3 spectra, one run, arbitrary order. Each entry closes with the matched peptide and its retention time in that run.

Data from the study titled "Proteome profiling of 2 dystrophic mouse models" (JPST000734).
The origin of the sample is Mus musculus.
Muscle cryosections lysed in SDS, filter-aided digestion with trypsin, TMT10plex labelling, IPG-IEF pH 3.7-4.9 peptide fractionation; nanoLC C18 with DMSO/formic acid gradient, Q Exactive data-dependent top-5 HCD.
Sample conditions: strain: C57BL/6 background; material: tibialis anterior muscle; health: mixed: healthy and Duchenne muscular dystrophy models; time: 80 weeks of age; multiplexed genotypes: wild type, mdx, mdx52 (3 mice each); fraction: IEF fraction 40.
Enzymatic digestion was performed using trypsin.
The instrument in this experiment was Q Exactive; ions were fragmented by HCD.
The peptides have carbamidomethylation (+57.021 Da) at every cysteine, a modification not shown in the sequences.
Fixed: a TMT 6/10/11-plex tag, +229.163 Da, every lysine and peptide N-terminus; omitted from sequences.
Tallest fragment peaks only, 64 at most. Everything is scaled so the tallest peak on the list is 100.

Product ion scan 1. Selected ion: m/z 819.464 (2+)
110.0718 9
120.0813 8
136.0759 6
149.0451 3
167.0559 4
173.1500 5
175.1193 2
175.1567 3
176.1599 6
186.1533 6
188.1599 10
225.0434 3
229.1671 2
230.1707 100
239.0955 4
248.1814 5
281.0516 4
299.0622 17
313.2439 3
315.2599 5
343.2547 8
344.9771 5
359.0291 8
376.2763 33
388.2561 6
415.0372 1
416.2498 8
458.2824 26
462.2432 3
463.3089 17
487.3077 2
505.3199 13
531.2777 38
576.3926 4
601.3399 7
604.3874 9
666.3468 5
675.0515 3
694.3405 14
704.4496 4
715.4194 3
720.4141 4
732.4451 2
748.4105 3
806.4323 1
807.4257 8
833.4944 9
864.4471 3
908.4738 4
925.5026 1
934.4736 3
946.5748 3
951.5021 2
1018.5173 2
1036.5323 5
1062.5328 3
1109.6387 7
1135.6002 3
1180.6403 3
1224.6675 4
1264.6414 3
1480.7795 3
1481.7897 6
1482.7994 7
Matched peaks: y1+ +K 376.2763, y2+ +S 463.3089, y3+ +L 576.3926, y4+ +Q 704.4496, y5+ +E 833.4944, y8+ +E[+14.0157]FG 1180.6403, b1+ +L 343.2547, b2+ +D 458.2824, b3+ +E[+14.0157] 601.3399, b4+ +F 748.4105, b6+ +GE 934.4736, b7+ +Q 1062.5328, a1+ 315.2599, a4+ 720.4141, F immonium 120.0813, cleaved tag 230.1707
Top candidate: LDE[+14.0157]FGEQLSK
Certainty: 90%
Recorded at 51.6 min

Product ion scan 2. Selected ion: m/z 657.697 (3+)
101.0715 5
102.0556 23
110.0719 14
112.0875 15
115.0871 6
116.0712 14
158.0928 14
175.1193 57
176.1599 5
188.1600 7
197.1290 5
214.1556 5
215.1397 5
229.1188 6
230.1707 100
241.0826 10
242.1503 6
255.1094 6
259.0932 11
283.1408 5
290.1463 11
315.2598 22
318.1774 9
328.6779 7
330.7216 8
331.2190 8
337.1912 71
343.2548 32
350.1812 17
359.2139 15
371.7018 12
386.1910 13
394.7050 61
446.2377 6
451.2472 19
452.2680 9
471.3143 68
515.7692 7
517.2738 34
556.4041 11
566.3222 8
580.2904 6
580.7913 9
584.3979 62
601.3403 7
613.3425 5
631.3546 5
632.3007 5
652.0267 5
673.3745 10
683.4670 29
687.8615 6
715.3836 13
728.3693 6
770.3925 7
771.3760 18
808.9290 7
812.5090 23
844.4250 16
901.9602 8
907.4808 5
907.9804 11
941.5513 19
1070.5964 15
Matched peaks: y1+ +R 175.1193, y2+ +E[+14.0157] 318.1774, y3+ +Q 446.2377, y4+ +A 517.2738, y5+ +R 673.3745, y5++ 337.1912, y6++ +D 394.7050, y7++ +L 451.2472, y8++ +E 515.7692, y9++ +E 580.2904, b1+ +I 343.2548, b2+ +Q 471.3143, b3+ +L 584.3979, b4+ +V 683.4670, b5+ +E 812.5090, b6+ +E 941.5513, b7+ +E 1070.5964, y1-NH3+ 158.0928, y5-NH3++ 328.6779, y6-H2O+ 770.3925, y6-NH3+ 771.3760, y6-NH3++ 386.1910, a1+ 315.2598, a3+ 556.4041, p-NH3+++ 652.0267, internal QL-CO 214.1556, internal VE 229.1188, internal EE-H2O 241.0826, internal QL 242.1503, internal EE 259.0932, Q immonium 101.0715, E immonium 102.0556, R-NH3 immonium 112.0875, cleaved tag 230.1707
Top candidate: IQLVEEELDRAQE[+14.0157]R
Certainty: 90%
Recorded at 45.3 min

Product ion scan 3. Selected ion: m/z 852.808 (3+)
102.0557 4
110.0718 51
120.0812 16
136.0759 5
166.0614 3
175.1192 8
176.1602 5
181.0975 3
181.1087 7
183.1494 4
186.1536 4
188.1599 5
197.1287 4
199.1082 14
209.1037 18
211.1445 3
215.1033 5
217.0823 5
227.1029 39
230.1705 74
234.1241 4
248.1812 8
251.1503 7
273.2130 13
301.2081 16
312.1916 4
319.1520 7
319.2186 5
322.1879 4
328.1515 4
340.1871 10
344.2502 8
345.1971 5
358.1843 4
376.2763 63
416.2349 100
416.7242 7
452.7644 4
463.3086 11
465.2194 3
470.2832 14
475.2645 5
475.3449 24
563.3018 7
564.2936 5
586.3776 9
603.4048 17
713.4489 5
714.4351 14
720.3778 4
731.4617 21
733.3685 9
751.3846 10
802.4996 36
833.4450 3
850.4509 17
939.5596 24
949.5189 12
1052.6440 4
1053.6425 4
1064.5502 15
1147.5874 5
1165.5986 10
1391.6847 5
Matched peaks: y1+ +K 376.2763, y2+ +V 475.3449, y3+ +Q 603.4048, y4+ +Q 731.4617, y5+ +A 802.4996, y6+ +H 939.5596, y6++ 470.2832, y7+ +I 1052.6440, b1+ +A 301.2081, b2+ +N[+0.9840] 416.2349, b3+ +F 563.3018, b5+ +TS 751.3846, b6+ +V 850.4509, b7+ +V 949.5189, b8+ +D 1064.5502, b9+ +T 1165.5986, b11+ +PE 1391.6847, y3-NH3+ 586.3776, y4-H2O+ 713.4489, y4-NH3+ 714.4351, b5-H2O+ 733.3685, b9-H2O+ 1147.5874, a1+ 273.2130, internal TP-H2O 181.0975, internal HA-CO 181.1087, internal TP 199.1082, internal HA 209.1037, internal VD 215.1033, internal DT 217.0823, internal PE 227.1029, internal IH 251.1503, internal IHA 322.1879, internal TPE 328.1515, internal PEI 340.1871, internal HAQQ 465.2194, E immonium 102.0557, H immonium 110.0718, F immonium 120.0812, cleaved tag 230.1705, y7+ isotope 1053.6425
Top candidate: AN[+0.9840]FTSVVDTPEIIHAQQVK
Certainty: 99%
Recorded at 52.3 min